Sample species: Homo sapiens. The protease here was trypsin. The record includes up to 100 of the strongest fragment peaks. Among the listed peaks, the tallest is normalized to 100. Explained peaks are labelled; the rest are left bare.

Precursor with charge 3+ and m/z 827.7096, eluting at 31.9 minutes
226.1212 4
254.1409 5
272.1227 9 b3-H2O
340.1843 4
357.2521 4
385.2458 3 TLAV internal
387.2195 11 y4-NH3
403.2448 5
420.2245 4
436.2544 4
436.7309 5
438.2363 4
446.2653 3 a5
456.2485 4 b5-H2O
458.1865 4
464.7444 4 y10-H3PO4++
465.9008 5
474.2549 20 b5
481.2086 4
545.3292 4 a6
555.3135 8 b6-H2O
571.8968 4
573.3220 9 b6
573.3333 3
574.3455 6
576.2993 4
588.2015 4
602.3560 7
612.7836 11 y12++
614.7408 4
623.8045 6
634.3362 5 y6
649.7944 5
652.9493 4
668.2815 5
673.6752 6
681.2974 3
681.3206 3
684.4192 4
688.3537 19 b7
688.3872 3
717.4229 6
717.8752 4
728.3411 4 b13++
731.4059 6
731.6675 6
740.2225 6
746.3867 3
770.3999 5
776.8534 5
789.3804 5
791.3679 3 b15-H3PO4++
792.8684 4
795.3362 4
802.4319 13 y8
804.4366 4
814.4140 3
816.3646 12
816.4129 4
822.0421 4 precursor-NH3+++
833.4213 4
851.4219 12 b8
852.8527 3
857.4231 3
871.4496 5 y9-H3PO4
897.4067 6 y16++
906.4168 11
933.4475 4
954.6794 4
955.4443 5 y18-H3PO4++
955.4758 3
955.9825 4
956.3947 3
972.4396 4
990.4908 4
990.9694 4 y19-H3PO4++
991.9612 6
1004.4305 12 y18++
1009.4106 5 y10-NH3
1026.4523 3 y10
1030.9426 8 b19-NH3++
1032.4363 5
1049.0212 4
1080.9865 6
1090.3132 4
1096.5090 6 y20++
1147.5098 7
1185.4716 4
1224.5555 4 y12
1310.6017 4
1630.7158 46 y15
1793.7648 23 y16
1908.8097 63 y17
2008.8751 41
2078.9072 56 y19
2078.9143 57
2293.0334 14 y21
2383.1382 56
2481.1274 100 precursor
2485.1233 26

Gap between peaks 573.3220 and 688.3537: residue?
The step is 115.0317; aspartate (D) has residue mass 115.0269 and matches it.

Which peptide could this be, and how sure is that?
STTLAVDYPKT(ph)PTGS(ph)PATEVSAK, 0.98

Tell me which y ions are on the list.
y6, y8, y10, y12, y15, y16, y17, y18, y19, y20 and y21.